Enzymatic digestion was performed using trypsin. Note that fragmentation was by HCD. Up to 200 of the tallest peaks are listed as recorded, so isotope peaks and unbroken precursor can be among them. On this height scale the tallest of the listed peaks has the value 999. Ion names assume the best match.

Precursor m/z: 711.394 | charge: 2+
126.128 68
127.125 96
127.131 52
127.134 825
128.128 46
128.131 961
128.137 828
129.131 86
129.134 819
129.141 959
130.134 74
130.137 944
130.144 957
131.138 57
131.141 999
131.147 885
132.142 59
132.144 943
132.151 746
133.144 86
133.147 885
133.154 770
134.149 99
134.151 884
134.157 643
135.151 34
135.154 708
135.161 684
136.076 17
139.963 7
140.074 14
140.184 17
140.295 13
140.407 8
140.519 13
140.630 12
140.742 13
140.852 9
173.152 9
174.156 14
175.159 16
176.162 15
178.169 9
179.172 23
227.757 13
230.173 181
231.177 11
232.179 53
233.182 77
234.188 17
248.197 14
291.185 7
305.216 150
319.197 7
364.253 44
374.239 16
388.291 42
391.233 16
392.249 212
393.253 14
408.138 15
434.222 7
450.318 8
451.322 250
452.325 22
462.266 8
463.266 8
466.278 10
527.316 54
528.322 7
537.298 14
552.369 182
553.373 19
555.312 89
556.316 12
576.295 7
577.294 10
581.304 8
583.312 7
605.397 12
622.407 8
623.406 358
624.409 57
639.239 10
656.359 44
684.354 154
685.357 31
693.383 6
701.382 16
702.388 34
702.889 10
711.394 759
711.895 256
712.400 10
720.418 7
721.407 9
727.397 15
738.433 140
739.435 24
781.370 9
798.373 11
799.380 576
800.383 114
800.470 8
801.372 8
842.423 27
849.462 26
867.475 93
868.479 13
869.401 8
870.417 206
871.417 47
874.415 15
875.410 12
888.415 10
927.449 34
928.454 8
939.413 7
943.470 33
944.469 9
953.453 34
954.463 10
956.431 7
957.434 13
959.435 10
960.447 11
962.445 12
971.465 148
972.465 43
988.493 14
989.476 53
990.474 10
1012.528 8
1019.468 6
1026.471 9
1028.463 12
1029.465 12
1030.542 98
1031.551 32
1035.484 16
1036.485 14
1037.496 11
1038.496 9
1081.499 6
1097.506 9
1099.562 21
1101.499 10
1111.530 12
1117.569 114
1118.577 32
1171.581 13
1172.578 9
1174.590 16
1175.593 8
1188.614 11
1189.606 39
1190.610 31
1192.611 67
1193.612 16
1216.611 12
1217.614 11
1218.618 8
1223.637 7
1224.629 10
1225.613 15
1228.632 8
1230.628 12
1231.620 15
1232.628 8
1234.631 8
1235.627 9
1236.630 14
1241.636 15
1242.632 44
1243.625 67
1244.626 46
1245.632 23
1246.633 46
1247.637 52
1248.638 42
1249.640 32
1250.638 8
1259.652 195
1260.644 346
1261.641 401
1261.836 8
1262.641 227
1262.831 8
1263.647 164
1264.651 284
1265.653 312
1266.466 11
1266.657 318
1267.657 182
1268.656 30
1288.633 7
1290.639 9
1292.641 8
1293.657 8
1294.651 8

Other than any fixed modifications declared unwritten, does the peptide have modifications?
The answer is yes: a TMTpro tag on the N-terminus and a TMTpro tag on K7.

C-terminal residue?
Lysine, i.e. K.

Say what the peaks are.
451.322 (y1 +K(+304.21)); 552.369 (y2 +T); 623.406 (y3 +A); 738.433 (y4 +D); 867.475 (y5 +E); 1030.542 (y6 +Y); 392.249 (b1 +(+304.21)-S); 555.312 (b2 +Y); 684.354 (b3 +E); 799.380 (b4 +D); 870.417 (b5 +A); 971.465 (b6 +T); 605.397 (y3-H2O); 720.418 (y4-H2O); 721.407 (y4-NH3); 849.462 (y5-H2O); 1012.528 (y6-H2O); 537.298 (b2-H2O); 781.370 (b4-H2O); 953.453 (b6-H2O); 364.253 (a1); 527.316 (a2); 656.359 (a3); 842.423 (a5); 943.470 (a6); 702.388 (precursor-H2O 2+); 711.394 (precursor 2+); 408.138 (int YED); 136.076 (immonium Y); 305.216 (whole tag); 126.128 (reporter); 127.125 (reporter); 127.131 (reporter); 127.134 (reporter); 128.128 (reporter); 128.131 (reporter); 128.137 (reporter); 129.131 (reporter); 129.134 (reporter); 129.141 (reporter); 130.134 (reporter); 130.137 (reporter); 130.144 (reporter); 131.138 (reporter); 131.141 (reporter); 131.147 (reporter); 132.142 (reporter); 132.144 (reporter); 132.151 (reporter); 133.144 (reporter); 133.147 (reporter); 133.154 (reporter); 134.149 (reporter); 134.151 (reporter); 134.157 (reporter); 135.151 (reporter); 135.154 (reporter); 135.161 (reporter); 393.253 (b1 13C); 452.325 (y1 13C); 528.322 (a2 13C); 553.373 (y2 13C); 556.316 (b2 13C); 624.409 (y3 13C); 685.357 (b3 13C); 702.889 (precursor-H2O 2+ 13C); 711.895 (precursor 2+ 13C); 712.400 (precursor 2+ 13C2); 739.435 (y4 13C); 800.383 (b4 13C); 868.479 (y5 13C); 871.417 (b5 13C); 944.469 (a6 13C); 954.463 (b6-H2O 13C); 972.465 (b6 13C); 1031.551 (y6 13C)

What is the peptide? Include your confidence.
(+304.21)-SYEDATK(+304.21) (confidence 0.99)

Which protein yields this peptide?
Replication protein A 70 kDa DNA-binding subunit (RPA1, P27694), residues 325 to 331.

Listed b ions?
b1, b2, b3, b4, b5 and b6.

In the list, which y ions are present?
y1, y2, y3, y4, y5 and y6.